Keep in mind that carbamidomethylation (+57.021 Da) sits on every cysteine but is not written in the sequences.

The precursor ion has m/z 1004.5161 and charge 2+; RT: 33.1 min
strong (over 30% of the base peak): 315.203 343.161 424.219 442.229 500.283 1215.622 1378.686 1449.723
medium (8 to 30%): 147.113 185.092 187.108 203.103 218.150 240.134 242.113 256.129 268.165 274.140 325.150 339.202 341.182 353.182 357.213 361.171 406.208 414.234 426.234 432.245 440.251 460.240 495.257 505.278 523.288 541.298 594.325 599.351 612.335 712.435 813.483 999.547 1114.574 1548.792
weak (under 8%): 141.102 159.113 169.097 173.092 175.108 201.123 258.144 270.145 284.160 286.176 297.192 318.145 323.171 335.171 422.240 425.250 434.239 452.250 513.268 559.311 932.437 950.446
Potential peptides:
  TTASVVAYTDGETLVGQPAK (0.99)
Formula: C87H142N22O32
Calculated monoisotopic mass: 2007.0161 Da
Error: +0.8 ppm
Intensity explained: 76%
Bonds covered: 16 of 19
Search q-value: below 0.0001
Protein match: Chaperone protein DnaK (dnaK, B6EKA1)
Measured neutral mass: 2007.018 Da
Annotated peaks: 147.113 = y1+ +K; 218.150 = y2+ +A; 315.203 = y3+ +P; 500.283 = y5+ +GQ; 599.351 = y6+ +V; 712.435 = y7+ +L; 813.483 = y8+ +T; 999.547 = y10+ +GE; 1114.574 = y11+ +D; 1215.622 = y12+ +T; 1378.686 = y13+ +Y; 1449.723 = y14+ +A; 1548.792 = y15+ +V; 203.103 = b2+ +TT; 274.140 = b3+ +A; 361.171 = b4+ +S; 460.240 = b5+ +V; 559.311 = b6+ +V; 201.123 = y2-NH3+; 297.192 = y3-H2O+; 425.250 = y4-H2O+; 426.234 = y4-NH3+; 185.092 = b2-H2O+; 256.129 = b3-H2O+; 343.161 = b4-H2O+; 442.229 = b5-H2O+; 541.298 = b6-H2O+; 612.335 = b7-H2O+; 175.108 = a2+; 432.245 = a5+; 141.102 = int PA-CO; 159.113 = int SV-CO; 169.097 = int PA; 173.092 = int TA; 187.108 = int SV; 240.134 = int ASV-H2O; 258.144 = int ASV; 268.165 = int SVV-H2O; 286.176 = int SVV; 357.213 = int ASVV

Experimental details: The origin of the sample is Aliivibrio salmonicida LFI1238. The sample: strain: LFI1238; medium: minimal medium with 1% beta-chitin as sole carbon source; time: mid-exponential phase. The enzyme used for digestion was trypsin. Spectra were acquired by HCD fragmentation; the instrument was Q Exactive.